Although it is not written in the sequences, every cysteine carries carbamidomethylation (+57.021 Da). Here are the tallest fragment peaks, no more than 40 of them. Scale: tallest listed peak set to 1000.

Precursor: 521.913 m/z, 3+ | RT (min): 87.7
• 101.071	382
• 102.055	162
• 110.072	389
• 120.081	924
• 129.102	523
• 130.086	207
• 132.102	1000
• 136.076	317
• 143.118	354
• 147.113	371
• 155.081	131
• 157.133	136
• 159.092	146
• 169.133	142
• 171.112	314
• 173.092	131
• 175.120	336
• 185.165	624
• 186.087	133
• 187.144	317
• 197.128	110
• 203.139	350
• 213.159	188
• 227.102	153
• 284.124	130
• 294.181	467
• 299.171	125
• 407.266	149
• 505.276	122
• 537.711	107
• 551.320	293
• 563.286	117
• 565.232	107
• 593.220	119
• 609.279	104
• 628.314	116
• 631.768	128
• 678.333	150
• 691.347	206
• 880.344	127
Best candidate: VAQGQGEGEVGPEVAL with an aluminium ion in place of three protons (+23.958 Da); the site is not settled, probability 40%
Observed mass: 1562.717 Da
Explained peaks: {"132.102": "y1", "101.071": "imm(Q)", "143.118": "a2", "203.139": "y2", "171.112": "b2", "102.055": "imm(E)", "284.124": "int. GPE", "880.344": "b9", "299.171": "b3"}

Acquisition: Source organism: Mus musculus. Digestion of the proteins employed trypsin.